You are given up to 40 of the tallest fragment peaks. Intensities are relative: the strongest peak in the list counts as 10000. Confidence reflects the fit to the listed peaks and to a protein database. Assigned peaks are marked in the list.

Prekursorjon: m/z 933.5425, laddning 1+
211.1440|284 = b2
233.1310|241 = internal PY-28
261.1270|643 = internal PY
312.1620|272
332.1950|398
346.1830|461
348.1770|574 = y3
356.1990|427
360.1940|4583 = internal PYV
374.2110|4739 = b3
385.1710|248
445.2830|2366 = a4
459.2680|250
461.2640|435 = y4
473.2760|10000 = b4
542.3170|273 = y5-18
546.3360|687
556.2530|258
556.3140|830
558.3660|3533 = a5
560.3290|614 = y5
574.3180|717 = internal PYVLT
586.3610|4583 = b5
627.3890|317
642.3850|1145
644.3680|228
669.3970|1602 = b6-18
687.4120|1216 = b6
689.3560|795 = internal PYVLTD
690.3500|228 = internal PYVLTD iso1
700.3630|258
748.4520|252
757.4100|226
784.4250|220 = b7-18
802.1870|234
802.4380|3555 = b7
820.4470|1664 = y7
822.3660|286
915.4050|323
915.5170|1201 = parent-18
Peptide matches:
#1 LPYVLTDI [almost certain]
Mods: none | Elemental formula: C45H72N8O13 | Calculated monoisotopic mass: 932.5219 Da | Precursor error: +14.3 ppm | Backbone bonds with an ion: 7 of 7 | Protein: Solute carrier family 12 member 7 (SLC12A7, Q9Y666) | Taxon: Homo sapiens | Observed mass: 932.535 Da | Stretches of unproven order: none

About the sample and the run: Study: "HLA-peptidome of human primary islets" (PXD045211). The sample analysed here came from Homo sapiens. The peptides were not produced by a protease digestion step. Acquisition was done on timsTOF SCP.